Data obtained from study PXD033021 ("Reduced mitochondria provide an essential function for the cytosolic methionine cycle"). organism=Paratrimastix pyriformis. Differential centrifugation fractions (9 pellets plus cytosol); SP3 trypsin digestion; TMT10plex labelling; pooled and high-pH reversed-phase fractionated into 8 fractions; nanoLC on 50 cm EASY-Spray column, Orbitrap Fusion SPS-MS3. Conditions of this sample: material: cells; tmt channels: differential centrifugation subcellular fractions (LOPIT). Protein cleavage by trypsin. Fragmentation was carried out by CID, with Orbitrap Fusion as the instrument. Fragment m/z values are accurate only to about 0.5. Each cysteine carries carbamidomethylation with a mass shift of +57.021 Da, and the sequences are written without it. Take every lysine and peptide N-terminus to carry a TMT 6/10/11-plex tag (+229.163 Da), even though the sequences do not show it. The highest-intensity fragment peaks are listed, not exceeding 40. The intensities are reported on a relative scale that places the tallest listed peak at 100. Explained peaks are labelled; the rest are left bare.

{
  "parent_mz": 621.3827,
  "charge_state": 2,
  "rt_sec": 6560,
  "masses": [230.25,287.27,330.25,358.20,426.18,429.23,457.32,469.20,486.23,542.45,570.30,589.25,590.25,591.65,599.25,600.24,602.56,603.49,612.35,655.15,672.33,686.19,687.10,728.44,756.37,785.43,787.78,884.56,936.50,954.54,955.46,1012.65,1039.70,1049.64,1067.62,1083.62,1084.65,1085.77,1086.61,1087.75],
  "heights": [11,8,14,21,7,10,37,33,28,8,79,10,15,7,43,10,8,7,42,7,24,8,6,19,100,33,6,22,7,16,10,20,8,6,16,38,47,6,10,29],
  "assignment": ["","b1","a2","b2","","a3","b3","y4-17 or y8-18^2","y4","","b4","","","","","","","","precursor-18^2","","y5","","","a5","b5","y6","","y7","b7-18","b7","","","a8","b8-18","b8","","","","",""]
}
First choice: GAVLWPTLR [0.99]
Modifications: only the fixed ones
Calculated mass: 1240.7495 Da
Precursor mass error: +1.1 ppm
Matched intensity: 62%
Protein: Phosphoenolpyruvate synthase (PAPYR_1266, A0ABQ8UWG6)
Position in protein: 635-643
Observed mass: 1240.751 Da